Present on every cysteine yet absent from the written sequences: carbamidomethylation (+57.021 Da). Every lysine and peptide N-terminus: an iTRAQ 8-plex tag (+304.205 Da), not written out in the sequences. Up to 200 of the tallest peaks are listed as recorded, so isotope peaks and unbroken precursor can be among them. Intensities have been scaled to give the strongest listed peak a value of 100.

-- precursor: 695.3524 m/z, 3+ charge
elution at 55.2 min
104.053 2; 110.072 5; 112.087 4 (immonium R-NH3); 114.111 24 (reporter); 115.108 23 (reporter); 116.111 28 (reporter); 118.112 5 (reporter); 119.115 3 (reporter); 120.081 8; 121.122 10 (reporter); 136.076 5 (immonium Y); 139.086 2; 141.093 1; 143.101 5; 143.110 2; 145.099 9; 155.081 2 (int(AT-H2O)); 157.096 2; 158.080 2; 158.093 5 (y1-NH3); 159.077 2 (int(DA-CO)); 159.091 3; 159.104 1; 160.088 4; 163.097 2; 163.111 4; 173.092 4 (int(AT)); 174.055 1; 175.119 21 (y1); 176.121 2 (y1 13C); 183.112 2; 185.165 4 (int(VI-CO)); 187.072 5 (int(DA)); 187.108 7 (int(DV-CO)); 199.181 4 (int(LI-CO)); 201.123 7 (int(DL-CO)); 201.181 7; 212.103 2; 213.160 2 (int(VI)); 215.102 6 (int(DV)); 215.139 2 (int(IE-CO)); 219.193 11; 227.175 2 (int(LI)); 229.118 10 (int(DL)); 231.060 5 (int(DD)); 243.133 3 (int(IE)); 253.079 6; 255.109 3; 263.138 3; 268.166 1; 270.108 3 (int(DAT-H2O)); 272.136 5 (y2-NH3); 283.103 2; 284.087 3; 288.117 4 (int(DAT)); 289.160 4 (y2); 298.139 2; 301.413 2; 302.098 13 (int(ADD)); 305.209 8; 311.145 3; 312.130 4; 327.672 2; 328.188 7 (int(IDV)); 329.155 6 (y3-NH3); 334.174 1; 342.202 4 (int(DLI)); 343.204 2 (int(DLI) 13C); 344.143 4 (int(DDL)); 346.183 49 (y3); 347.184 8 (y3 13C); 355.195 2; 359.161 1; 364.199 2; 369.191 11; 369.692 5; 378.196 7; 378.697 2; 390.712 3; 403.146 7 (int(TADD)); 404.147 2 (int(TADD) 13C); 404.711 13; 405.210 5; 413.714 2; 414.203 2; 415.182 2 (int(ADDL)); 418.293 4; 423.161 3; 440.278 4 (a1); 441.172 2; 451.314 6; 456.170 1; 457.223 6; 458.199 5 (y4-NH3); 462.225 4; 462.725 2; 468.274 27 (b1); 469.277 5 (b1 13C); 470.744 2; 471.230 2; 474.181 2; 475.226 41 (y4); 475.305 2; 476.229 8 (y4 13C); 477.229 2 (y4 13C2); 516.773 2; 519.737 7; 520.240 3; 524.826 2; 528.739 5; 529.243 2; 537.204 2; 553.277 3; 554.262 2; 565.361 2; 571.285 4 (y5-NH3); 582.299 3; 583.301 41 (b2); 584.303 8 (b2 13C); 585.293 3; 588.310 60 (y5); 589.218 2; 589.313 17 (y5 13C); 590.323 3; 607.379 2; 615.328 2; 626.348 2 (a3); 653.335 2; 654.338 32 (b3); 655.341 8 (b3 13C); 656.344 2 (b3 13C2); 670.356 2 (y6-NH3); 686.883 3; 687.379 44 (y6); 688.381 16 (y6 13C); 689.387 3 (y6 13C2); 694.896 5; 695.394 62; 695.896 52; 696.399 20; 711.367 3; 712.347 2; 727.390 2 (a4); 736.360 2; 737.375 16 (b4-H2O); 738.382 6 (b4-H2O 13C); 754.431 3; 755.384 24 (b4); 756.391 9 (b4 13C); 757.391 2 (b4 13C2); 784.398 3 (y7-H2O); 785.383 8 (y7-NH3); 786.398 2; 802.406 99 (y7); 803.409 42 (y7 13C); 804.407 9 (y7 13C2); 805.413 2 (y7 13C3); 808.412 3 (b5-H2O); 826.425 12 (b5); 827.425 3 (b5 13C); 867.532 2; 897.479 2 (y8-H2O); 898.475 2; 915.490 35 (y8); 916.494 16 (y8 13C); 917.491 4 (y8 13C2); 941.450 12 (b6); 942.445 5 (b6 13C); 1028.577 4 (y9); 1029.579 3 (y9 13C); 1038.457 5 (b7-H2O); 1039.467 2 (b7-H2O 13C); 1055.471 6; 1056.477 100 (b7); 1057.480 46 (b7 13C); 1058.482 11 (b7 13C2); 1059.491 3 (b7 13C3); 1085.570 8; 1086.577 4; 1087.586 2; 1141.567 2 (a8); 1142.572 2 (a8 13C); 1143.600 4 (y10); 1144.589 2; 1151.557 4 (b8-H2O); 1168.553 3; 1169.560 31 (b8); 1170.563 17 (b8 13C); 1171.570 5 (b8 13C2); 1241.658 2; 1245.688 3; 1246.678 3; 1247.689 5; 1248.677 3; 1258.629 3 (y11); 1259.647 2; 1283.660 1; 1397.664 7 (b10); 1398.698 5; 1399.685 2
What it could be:
#1 YDATADDLIDVIEGNR, probability 99%
Modified residues: only the fixed ones; Molecular formula: C82[13C]7H142N23[15N]O33; Error: -1.1 ppm; Share of listed intensity explained: 72%; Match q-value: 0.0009; Residues whose order the peaks leave open: none

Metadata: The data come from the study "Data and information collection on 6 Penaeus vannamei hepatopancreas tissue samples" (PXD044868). Sample: Penaeus vannamei. The digest was prepared with trypsin. Measurements were performed with Q Exactive HF as the instrument.